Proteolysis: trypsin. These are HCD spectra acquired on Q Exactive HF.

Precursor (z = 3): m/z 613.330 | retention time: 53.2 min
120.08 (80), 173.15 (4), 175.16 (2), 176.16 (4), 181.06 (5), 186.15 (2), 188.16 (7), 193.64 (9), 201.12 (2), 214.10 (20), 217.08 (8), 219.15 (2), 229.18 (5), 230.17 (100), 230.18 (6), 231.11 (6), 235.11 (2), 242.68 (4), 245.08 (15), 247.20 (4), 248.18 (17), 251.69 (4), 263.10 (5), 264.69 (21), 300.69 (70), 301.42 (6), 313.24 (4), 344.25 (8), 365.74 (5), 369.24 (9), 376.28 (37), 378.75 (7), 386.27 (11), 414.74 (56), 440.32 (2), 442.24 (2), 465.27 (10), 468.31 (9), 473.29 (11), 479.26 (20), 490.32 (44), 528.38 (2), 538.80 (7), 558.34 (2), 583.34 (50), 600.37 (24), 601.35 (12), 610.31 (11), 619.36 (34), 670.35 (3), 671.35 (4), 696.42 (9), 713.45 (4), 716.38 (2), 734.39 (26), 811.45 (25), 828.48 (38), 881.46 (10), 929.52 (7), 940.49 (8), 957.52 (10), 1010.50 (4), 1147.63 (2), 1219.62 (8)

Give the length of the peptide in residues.
It contains 11 residues.

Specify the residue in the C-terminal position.
It is lysine (K).

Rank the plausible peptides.
(+229.16)-RVDIDEFDENK(+229.16)
Estimated confidence: 0.99

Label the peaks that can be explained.
230.17,cleaved tag
120.08,immonium F
300.69,b3^2+
414.74,b5^2+
583.34,b3-NH3
490.32,y2
828.48,b5
376.28,y1
619.36,y3
734.39,y4
811.45,b5-NH3
600.37,b3
479.26,b6^2+
245.08,internal DE
601.35,y3-H2O
610.31,b8^2+
473.29,y2-NH3
386.27,b1
881.46,y5
957.52,b6
696.42,b4-NH3
193.64,b1^2+
468.31,b2-NH3
217.08,internal DE-CO
1219.62,b8
940.49,b6-NH3
929.52,a6
263.10,internal FD
713.45,b4
1010.50,y6
716.38,y4-H2O
235.11,internal FD-CO

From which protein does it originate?
Actin-related protein 2/3 complex subunit 5-like protein (Arpc5l, Q9D898), residues 12 to 22.

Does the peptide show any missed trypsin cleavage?
1 (after R1).

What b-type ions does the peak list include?
b1, b3, b4, b5, b6 and b8.

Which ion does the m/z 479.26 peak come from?
Peak at m/z 479.26, assigned b6^2+: the first 6 residues (RVDIDE), charge 2+.